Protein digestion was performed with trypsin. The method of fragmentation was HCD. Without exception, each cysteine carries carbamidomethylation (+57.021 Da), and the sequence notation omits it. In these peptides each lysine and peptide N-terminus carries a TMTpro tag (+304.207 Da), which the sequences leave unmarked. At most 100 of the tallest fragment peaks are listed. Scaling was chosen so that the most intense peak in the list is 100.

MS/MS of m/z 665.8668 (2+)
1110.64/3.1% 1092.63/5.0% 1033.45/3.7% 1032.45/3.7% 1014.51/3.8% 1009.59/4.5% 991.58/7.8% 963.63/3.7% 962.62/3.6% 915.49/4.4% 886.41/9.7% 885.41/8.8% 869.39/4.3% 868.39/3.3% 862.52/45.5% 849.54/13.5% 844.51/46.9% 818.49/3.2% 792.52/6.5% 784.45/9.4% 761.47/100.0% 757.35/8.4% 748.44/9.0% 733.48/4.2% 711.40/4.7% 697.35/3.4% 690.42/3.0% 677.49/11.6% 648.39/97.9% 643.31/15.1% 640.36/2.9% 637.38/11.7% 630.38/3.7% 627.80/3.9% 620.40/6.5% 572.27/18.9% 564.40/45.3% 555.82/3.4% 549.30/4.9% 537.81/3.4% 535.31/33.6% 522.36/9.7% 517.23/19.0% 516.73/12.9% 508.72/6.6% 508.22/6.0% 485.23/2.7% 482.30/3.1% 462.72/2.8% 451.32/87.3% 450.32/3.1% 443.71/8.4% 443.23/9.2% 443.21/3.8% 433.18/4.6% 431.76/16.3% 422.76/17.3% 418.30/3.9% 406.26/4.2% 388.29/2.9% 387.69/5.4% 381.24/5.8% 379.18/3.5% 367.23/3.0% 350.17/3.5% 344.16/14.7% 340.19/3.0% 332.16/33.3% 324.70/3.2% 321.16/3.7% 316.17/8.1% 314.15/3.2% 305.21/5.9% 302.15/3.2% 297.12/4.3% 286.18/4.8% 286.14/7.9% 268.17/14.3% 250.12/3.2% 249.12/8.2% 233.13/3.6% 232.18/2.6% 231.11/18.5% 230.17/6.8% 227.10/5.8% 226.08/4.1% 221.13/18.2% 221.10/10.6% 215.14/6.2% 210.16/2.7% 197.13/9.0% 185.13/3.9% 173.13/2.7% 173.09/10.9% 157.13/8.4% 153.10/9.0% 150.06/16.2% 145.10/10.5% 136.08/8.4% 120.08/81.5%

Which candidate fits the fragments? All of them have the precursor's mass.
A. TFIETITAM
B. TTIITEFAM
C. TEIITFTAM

C

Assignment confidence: firm
Identified fragments:
150.06 y1
221.10 y2
406.26 b1
535.31 b2
648.39 b3
761.47 b4
862.52 b5
1009.59 b6
1110.64 b7
630.38 b3-H2O
844.51 b5-H2O
991.58 b6-H2O
1092.63 b7-H2O
620.40 a3
733.48 a4
332.16 int. TFT-H2O
350.17 int. TFT
120.08 imm F
305.21 whole tag